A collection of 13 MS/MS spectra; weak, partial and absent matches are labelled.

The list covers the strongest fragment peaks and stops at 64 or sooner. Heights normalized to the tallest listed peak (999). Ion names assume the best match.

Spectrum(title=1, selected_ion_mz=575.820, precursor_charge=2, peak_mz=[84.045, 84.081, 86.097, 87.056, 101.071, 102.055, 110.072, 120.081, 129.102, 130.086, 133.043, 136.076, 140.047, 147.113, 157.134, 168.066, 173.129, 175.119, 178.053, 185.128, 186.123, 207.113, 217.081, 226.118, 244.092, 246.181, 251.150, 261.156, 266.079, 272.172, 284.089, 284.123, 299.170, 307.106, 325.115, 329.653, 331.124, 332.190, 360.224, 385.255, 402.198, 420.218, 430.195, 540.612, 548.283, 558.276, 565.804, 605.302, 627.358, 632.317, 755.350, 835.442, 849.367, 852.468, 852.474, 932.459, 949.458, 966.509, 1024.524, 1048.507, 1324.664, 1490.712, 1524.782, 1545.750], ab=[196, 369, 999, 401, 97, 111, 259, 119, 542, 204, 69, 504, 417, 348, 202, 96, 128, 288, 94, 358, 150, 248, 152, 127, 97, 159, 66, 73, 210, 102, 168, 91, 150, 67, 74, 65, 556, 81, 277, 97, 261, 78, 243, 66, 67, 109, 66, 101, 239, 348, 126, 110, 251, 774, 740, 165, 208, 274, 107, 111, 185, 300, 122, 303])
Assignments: 175.119 is y(1) +R, 385.255 is y(3) +PL, 627.358 is y(5) +QN, 852.468 is y(7) +PQ, 966.509 is y(8) +N, 185.128 is b(2) +IA, 299.170 is b(3) +N, 835.442 is y(7)-NH3, 157.134 is a(2), 84.045 is immonium Q-NH3, 86.097 is immonium L/I, 87.056 is immonium N, 101.071 is immonium Q
Match: IANPQQNPLR
Chance of being right: 0.99
Chemical formula: C49H83N17O15 | Theoretical neutral mass: 1149.6255 Da | Matched intensity: 30% | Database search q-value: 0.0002 | Protein's organism: Nematostella vectensis

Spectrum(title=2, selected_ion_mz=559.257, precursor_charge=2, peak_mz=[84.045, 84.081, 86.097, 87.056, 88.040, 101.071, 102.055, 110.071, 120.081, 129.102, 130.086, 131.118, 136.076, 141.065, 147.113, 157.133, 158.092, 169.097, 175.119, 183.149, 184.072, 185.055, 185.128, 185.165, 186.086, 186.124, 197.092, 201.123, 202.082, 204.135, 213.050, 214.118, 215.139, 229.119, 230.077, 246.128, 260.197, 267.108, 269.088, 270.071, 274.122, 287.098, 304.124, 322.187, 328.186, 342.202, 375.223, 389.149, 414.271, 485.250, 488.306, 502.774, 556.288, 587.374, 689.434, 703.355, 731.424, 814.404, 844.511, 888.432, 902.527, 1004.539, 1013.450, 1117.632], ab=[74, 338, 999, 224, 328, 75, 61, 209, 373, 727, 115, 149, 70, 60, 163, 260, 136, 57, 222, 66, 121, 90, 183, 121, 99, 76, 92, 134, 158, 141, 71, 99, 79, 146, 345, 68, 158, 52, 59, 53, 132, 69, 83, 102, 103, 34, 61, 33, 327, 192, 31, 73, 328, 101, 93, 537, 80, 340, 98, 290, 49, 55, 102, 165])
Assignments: 175.119 is y(1) +R, 322.187 is y(2) +F, 485.250 is y(3) +Y, 556.288 is y(4) +A, 703.355 is y(5) +F, 888.432 is y(7) +GQ, 230.077 is b(2) +ND, 287.098 is b(3) +G, 158.092 is y(1)-NH3, 213.050 is b(2)-NH3, 269.088 is b(3)-H2O, 270.071 is b(3)-NH3, 87.056 is a(1), 202.082 is a(2), 84.045 is immonium Q-NH3, 88.040 is immonium D, 101.071 is immonium Q, 120.081 is immonium F, 136.076 is immonium Y
Match: NDGQFAYFR
Chance of being right: 0.99
Chemical formula: C51H68N14O15 | Theoretical neutral mass: 1116.4989 Da | Matched intensity: 35% | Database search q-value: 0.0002 | Protein's organism: Nematostella vectensis

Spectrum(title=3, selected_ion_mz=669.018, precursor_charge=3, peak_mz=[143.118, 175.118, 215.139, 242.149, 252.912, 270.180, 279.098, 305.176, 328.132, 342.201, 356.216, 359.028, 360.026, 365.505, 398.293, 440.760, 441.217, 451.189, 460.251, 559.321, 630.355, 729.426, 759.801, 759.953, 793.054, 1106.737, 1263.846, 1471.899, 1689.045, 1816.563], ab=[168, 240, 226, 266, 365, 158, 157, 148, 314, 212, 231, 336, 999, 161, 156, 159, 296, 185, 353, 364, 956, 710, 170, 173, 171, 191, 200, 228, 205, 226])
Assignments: 175.118 is y(1) +R, 460.251 is y(4) +VAD, 559.321 is y(5) +V, 630.355 is y(6) +A, 729.426 is y(7) +V, 242.149 is b(2) +LQ, 270.180 is internal VAV
Match: LQPFQEAYDALVAVVADR
Chance of being right: 0.90
Chemical formula: C91H141N23O28 | Theoretical neutral mass: 2004.0316 Da | Matched intensity: 35% | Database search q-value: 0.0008 | Protein's organism: Nematostella vectensis

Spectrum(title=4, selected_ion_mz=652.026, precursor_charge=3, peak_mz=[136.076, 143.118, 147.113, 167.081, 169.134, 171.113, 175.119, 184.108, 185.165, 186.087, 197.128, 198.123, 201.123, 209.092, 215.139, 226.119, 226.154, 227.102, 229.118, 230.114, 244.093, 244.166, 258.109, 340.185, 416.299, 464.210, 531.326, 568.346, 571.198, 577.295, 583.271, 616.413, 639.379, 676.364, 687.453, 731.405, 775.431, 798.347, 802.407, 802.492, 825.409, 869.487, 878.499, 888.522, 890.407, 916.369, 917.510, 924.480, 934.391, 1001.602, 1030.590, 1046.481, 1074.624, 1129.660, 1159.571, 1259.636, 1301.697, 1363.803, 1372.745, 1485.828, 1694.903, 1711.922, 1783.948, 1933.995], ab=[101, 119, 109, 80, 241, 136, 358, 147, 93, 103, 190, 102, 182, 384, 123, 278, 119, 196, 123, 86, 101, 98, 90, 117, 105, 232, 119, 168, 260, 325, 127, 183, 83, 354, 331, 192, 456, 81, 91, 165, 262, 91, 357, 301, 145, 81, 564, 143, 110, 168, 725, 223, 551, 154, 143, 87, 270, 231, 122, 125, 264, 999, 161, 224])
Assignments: 175.119 is y(1) +R, 416.299 is y(3) +IK, 616.413 is y(5) +SI, 687.453 is y(6) +A, 917.510 is y(8) +DD, 1030.590 is y(9) +L, 1129.660 is y(10) +V, 1372.745 is y(12) +NE, 1485.828 is y(13) +I, 1711.922 is y(15) +PE, 825.409 is b(7), 924.480 is b(8) +V, 1694.903 is y(15)-NH3, 226.119 is b(2)-NH3, 340.185 is internal PEI, 583.271 is internal PEINE
Match: NKPEINEVLDDASIIKR
Chance of being right: 0.99
Chemical formula: C84H144N24O29 | Theoretical neutral mass: 1953.0531 Da | Matched intensity: 36% | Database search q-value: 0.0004 | Protein's organism: Nematostella vectensis

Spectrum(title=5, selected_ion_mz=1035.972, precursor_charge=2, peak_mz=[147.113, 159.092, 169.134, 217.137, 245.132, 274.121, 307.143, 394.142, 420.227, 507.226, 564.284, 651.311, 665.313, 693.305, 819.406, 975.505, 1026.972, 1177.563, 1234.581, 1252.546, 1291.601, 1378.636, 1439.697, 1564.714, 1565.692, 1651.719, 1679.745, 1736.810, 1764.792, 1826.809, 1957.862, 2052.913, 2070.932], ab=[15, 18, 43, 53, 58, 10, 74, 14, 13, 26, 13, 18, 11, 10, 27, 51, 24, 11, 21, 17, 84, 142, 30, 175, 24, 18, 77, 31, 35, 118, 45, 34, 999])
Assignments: 147.113 is y(1) +K, 307.143 is y(2) +C(cam), 420.227 is y(3) +L, 564.284 is y(5) +GS, 651.311 is y(6) +S, 819.406 is y(8) +PA, 975.505 is y(9) +R, 1177.563 is y(11) +SD, 1234.581 is y(12) +G, 1291.601 is y(13) +G, 1378.636 is y(14) +S, 1679.745 is y(16) +DW, 1826.809 is y(17) +F, 1957.862 is y(18) +M, 245.132 is b(2) +LM, 507.226 is b(4) +FD, 693.305 is b(5) +W, 1252.546 is b(11), 1651.719 is b(16), 1764.792 is b(17) +L, 217.137 is a(2), 665.313 is a(5), 1736.810 is a(17), 1026.972 is precursor-H2O++, 2070.932 is precursor, 274.121 is internal LC(cam), 394.142 is internal MFD, 159.092 is immonium W
Match: LMFDWSGGSDRPASGSLC(cam)K
Chance of being right: 0.99
Chemical formula: C88H135N25O29S2 | Theoretical neutral mass: 2069.9299 Da | Matched intensity: 87% | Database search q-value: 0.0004 | Protein's organism: Nematostella vectensis

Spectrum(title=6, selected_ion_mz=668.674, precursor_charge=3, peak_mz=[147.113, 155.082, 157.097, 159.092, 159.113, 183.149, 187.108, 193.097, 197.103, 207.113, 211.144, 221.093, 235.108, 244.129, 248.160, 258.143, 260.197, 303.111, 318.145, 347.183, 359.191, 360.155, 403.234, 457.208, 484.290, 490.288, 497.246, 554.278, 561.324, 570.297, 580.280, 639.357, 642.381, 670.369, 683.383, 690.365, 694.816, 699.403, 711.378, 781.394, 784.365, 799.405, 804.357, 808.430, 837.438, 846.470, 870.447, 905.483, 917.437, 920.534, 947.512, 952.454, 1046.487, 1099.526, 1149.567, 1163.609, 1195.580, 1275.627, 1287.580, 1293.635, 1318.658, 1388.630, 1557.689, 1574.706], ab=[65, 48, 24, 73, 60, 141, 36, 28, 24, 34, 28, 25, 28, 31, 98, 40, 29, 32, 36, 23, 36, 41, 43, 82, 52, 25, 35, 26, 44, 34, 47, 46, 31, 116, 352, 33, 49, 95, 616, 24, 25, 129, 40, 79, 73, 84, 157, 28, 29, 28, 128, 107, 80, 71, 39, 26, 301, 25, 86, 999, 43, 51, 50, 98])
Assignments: 147.113 is y(1) +K, 248.160 is y(2) +T, 490.288 is y(4) +LE, 561.324 is y(5) +A, 690.365 is y(6) +E, 837.438 is y(7) +F, 952.454 is y(8) +D, 1099.526 is y(9) +F, 1293.635 is y(11) +PP, 497.246 is b(5), 711.378 is b(7) +TL, 808.430 is b(8) +P, 905.483 is b(9) +P, 359.191 is y(3)-H2O, 1275.627 is y(11)-H2O, 197.103 is b(2)-NH3, 580.280 is b(6)-H2O, 347.183 is b(7)-H2O++, 1149.567 is b(11)-H2O, 683.383 is a(7), 155.082 is internal PG, 183.149 is internal LP-CO, 211.144 is internal LP, 360.155 is internal PFD, 457.208 is internal PPFD
Match: GRPGETLPPFDFEALETK
Chance of being right: 0.99
Chemical formula: C91H138N22O29 | Theoretical neutral mass: 2003.0000 Da | Matched intensity: 57% | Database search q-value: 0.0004

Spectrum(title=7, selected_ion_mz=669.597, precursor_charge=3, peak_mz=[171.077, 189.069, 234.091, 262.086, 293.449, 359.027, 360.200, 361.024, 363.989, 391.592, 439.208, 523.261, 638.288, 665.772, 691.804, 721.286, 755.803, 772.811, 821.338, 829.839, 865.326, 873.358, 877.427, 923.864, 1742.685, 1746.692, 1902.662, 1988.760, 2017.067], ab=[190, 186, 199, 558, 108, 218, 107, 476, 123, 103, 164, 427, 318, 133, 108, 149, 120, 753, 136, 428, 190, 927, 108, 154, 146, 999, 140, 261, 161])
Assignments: 873.358 is y(15)++, 923.864 is y(16)++ +T, 262.086 is b(2) +C(cam)T, 234.091 is a(2)
Match: C(cam)TQEC(cam)GKNC(cam)TSMAC(cam)TAK
Chance of being right: 0.60

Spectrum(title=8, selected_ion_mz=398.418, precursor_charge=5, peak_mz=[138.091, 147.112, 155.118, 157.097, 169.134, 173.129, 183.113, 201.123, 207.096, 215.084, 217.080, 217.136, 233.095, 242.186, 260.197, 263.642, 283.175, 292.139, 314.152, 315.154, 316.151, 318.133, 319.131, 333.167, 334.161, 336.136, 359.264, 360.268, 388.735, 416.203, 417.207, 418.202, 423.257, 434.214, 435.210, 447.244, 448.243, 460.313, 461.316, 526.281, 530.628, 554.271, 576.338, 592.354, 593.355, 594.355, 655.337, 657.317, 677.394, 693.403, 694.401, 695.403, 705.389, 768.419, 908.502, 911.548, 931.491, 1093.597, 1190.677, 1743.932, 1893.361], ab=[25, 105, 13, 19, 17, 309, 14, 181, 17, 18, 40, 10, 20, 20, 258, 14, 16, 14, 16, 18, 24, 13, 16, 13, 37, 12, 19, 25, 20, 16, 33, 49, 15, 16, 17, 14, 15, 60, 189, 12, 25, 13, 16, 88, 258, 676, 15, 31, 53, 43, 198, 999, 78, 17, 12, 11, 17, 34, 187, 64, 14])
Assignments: 147.112 is y(1) +K, 260.197 is y(2) +L, 423.257 is y(3) +Y, 908.502 is y(7), 1190.677 is y(10) +PGK, 530.628 is y(13)+++ +HYV, 1743.932 is y(15) +GP, 242.186 is y(2)-H2O, 217.136 is a(2)
Match: IMGPHYVPGKKEDLYLK
Chance of being right: 0.90
Chemical formula: C93H146N22O24S | Theoretical neutral mass: 1987.0601 Da | Matched intensity: 15% | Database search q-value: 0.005 | Protein's organism: Nematostella vectensis

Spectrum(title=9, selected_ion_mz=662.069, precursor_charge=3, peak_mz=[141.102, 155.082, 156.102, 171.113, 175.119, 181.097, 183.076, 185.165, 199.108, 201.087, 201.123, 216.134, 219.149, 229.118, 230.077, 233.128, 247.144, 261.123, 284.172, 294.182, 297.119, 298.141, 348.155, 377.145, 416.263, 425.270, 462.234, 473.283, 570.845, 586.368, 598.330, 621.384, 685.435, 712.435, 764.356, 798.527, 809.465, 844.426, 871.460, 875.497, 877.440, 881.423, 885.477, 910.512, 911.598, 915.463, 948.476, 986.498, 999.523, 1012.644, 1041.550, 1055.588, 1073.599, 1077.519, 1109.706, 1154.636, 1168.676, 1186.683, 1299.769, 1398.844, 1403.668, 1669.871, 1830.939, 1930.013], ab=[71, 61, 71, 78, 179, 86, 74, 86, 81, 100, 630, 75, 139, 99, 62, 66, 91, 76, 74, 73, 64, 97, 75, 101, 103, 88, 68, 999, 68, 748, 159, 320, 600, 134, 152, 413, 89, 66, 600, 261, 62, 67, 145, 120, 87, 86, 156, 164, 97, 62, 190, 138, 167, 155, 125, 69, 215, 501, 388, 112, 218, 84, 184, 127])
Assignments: 175.119 is y(1) +R, 416.263 is y(4) +ALG, 473.283 is y(5) +G, 586.368 is y(6) +L, 685.435 is y(7) +V, 798.527 is y(8) +I, 911.598 is y(9) +I, 1012.644 is y(10) +T, 1109.706 is y(11) +P, 712.435 is b(7), 875.497 is b(8) +Y, 1073.599 is b(10) +PT, 1186.683 is b(11) +I, 1299.769 is b(12) +I, 1398.844 is b(13) +V, 1055.588 is b(10)-H2O, 1168.676 is b(11)-H2O, 171.113 is internal VA, 181.097 is internal PT-H2O, 183.076 is internal AE-H2O, 199.108 is internal PT, 201.087 is internal AE, 201.123 is internal EV-CO, 229.118 is internal EV, 233.128 is internal YP-CO, 261.123 is internal YP
Match: KKGVAEVYPTIIVLGALGR
Chance of being right: 0.99
Chemical formula: C92H158N24O24 | Theoretical neutral mass: 1983.1881 Da | Matched intensity: 58% | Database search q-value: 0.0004 | Protein's organism: Nematostella vectensis

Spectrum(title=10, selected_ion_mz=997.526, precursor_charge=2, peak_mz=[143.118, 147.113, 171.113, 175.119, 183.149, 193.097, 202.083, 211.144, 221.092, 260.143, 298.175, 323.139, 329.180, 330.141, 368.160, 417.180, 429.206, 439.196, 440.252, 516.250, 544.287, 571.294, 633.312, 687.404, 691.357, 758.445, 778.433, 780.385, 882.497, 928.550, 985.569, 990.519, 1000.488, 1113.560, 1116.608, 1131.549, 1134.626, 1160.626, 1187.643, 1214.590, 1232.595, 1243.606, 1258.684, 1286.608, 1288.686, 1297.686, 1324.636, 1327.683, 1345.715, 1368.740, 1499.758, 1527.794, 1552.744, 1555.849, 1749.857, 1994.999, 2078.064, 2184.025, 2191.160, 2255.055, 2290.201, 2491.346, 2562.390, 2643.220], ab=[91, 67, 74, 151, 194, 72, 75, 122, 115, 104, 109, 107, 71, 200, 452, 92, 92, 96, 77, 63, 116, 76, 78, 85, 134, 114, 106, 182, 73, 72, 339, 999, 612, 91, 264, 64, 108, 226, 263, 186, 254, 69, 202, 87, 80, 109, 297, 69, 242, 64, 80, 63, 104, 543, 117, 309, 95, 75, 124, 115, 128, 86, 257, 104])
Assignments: 147.113 is y(1) +K, 687.404 is y(6), 758.445 is y(7) +A, 928.550 is y(9) +GI, 985.569 is y(10) +G, 1116.608 is y(11) +M, 1187.643 is y(12) +A, 1258.684 is y(13) +A, 1345.715 is y(14) +S, 1555.849 is y(16) +PL, 778.433 is y(16)++, 221.092 is b(2) +GY, 368.160 is b(3) +F, 439.196 is b(4) +A, 193.097 is a(2), 298.175 is internal PLS, 440.252 is internal PLSAA, 571.294 is internal PLSAAM
Match: GYFAPLSAAMGGIAAQEVLK
Chance of being right: 0.99
Chemical formula: C91H144N22O26S | Theoretical neutral mass: 1993.0343 Da | Matched intensity: 32% | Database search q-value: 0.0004 | Protein's organism: Nematostella vectensis

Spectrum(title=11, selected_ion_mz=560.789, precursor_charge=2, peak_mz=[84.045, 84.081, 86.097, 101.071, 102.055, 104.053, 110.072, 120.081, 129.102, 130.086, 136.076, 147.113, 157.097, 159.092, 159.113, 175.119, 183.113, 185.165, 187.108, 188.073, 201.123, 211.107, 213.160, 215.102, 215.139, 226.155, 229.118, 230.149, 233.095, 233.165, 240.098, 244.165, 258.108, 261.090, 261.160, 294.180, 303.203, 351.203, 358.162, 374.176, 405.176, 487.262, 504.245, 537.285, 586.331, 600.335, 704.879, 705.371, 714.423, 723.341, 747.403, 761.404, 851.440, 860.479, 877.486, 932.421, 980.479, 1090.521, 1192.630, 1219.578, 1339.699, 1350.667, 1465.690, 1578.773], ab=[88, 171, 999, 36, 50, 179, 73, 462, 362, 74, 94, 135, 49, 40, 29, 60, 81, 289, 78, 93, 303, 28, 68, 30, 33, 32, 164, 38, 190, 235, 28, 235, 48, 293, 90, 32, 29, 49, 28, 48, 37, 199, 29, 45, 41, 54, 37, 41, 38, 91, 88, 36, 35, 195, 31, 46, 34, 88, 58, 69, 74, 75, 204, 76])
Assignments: 147.113 is y(1) +K, 244.165 is y(2) +P, 600.335 is y(6), 747.403 is y(7) +F, 261.090 is b(2) +ME, 374.176 is b(3) +L, 129.102 is y(1)-H2O, 130.086 is y(1)-NH3, 226.155 is y(2)-H2O, 233.095 is a(2), 233.165 is internal LF-CO, 258.108 is internal ADA, 261.160 is internal LF, 405.176 is internal FADA, 84.045 is immonium E-H2O, 84.081 is immonium K-NH3, 86.097 is immonium L/I, 102.055 is immonium E, 104.053 is immonium M, 120.081 is immonium F
Match: MELFADAVPK
Chance of being right: 0.99
Chemical formula: C51H81N11O15S | Theoretical neutral mass: 1119.5634 Da | Matched intensity: 54% | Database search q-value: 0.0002 | Protein's organism: Nematostella vectensis

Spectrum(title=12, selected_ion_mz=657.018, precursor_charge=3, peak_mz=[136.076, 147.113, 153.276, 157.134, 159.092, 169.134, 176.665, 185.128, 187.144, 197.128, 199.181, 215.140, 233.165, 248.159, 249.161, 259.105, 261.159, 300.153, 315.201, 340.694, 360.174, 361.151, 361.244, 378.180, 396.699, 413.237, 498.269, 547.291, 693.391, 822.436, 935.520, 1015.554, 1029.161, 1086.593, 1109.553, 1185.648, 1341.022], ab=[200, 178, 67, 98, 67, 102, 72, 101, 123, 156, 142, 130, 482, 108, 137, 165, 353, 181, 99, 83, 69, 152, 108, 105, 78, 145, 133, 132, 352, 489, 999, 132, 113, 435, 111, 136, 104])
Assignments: 147.113 is y(1) +K, 248.159 is y(2) +T, 361.244 is y(3) +I, 693.391 is y(6) +ANF, 822.436 is y(7) +E, 935.520 is y(8) +I, 259.105 is b(3) +SNG
Match: SNGFPVFATIIEANFITK
Chance of being right: 0.90
Chemical formula: C93H141N21O26 | Theoretical neutral mass: 1968.0357 Da | Matched intensity: 35% | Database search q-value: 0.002 | Protein's organism: Nematostella vectensis

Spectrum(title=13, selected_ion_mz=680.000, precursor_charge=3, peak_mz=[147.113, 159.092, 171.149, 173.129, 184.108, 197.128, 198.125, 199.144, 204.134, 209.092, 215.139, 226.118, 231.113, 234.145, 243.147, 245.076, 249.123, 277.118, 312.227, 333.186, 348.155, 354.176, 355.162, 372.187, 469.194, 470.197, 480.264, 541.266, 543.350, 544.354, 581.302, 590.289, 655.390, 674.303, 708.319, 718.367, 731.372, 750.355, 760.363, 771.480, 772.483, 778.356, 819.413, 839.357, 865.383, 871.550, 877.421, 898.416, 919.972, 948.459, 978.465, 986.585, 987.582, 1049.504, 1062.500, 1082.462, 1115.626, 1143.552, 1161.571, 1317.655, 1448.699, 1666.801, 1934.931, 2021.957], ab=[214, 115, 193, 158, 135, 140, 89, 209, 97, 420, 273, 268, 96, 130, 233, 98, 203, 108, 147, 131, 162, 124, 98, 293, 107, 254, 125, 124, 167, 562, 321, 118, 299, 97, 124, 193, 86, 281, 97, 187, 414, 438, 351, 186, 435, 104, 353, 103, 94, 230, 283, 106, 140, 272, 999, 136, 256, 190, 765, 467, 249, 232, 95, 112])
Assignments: 147.113 is y(1) +K, 333.186 is y(2) +W, 480.264 is y(3) +F, 581.302 is y(4) +T, 718.367 is y(5) +H, 819.413 is y(6) +T, 948.459 is y(7) +E, 1062.500 is y(8) +N, 1161.571 is y(9) +V, 1317.655 is y(11) +GV, 1448.699 is y(12) +M, 760.363 is y(13)++ +A, 1666.801 is y(14) +F, 898.416 is y(15)++ +E, 243.147 is b(2) +NK, 372.187 is b(3) +E, 590.289 is b(5) +FA, 778.356 is b(7) +MG, 877.421 is b(8) +V, 1143.552 is y(9)-H2O, 226.118 is b(2)-NH3, 354.176 is b(3)-H2O, 355.162 is b(3)-NH3, 750.355 is a(7), 171.149 is internal VV-CO, 199.144 is internal VV, 231.113 is internal TF-H2O, 249.123 is internal TF, 277.118 is internal EF, 348.155 is internal EFA, 159.092 is immonium W
Match: NKEFAMGVVNETHTFWK
Chance of being right: 0.99
Chemical formula: C93H136N24O26S | Theoretical neutral mass: 2036.9778 Da | Matched intensity: 56% | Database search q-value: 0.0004 | Protein's organism: Nematostella vectensis

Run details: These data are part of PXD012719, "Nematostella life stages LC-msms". Sampled organism(s): Nematostella vectensis. Proteins were subjected to digestion with trypsin. Tandem mass spectra were obtained on Q Exactive. Peaks come from MaxQuant's processed lists, in which most multiply charged fragments are given as 1+.